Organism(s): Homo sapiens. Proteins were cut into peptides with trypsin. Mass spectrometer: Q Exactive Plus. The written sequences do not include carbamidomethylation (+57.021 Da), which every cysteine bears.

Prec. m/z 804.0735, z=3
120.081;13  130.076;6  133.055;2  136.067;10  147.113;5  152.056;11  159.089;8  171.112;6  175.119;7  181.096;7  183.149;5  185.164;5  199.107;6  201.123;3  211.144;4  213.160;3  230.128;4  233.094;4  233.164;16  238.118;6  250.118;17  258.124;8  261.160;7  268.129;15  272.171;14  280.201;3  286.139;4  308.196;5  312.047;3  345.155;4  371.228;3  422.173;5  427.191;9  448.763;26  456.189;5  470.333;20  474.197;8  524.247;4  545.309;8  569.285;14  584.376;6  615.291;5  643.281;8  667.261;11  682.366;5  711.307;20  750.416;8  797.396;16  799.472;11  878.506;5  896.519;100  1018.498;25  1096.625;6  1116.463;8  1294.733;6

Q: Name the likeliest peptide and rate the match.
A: WASEPGT[Phospho]PPLPTSLPSQNPILK
Posterior probability: 99%

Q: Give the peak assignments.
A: 147.113 -> y(1); 159.089 -> Imm-W; 171.112 -> internal PT-28; 181.096 -> internal PT-18; 183.149 -> internal PL-28; 199.107 -> internal PT; 201.123 -> internal SL; 211.144 -> internal PL; 230.128 -> a(2); 258.124 -> b(2); 268.129 -> internal PTS-18; 286.139 -> internal PTS; 308.196 -> internal PPL; 345.155 -> b(3); 427.191 -> internal PSQN; 448.763 -> y(8)^2; 456.189 -> b(4)-18; 470.333 -> y(4); 474.197 -> b(4); 524.247 -> internal PSQNP; 584.376 -> y(5); 643.281 -> internal PGT[Phospho]PPL; 711.307 -> b(7)-98; 799.472 -> y(7); 878.506 -> y(8)-18; 896.519 -> y(8); 1018.498 -> b(10)-98; 1096.625 -> y(10); 1294.733 -> y(12)

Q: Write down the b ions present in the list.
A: b2, b3 and b4.

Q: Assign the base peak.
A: The ion y(8) accounts for m/z 896.519: the last 8 residues (PSQNPILK), charge 1+.

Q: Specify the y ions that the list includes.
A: y1, y4, y5, y7, y8, y10 and y12.

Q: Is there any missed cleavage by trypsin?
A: None present.